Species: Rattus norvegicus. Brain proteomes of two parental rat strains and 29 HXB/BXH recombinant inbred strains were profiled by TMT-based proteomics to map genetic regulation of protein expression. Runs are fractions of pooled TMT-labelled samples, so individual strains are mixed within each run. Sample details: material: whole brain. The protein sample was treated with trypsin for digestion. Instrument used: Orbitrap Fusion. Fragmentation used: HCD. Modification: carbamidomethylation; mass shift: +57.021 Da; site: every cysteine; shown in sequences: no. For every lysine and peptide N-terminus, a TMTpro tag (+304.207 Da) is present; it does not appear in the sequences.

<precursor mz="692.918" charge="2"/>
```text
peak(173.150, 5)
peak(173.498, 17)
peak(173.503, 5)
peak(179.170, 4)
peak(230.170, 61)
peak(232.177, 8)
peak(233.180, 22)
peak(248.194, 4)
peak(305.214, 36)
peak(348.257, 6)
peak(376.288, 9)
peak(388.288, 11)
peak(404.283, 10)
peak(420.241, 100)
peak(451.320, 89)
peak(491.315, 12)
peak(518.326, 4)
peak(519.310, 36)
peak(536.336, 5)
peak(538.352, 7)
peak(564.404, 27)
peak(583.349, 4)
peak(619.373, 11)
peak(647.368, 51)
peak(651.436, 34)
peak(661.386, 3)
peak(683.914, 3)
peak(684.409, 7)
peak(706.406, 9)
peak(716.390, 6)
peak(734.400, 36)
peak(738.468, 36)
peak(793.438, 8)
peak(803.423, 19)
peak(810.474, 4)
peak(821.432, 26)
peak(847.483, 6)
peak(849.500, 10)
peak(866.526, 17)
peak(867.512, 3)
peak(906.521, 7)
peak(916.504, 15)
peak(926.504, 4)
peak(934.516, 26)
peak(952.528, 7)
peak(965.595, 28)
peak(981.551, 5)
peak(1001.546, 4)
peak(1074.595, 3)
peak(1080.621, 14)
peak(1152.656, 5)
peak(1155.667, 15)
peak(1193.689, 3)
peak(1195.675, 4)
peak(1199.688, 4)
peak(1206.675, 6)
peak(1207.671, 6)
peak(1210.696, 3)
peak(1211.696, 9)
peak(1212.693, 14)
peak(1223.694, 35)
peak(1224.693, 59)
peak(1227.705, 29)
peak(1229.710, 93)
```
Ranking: {"VNESISK": "40%", "VNSEISK": "35%"}
Observed mass: 1383.821 Da
Peak assignments for the first candidate: 305.214 is whole tag, 376.288 is a1+, 404.283 is b1+, 451.320 is y1+, 518.326 is b2+, 538.352 is y2+, 619.373 is a3+, 647.368 is b3+, 651.436 is y3+, 683.914 is parent-H2O++, 684.409 is parent-NH3++, 706.406 is a4+, 716.390 is b4-H2O+, 734.400 is b4+, 738.468 is y4+, 847.483 is b5+, 849.500 is y5-H2O+, 867.512 is y5+, 906.521 is a6+, 916.504 is b6-H2O+, 934.516 is b6+, 981.551 is y6+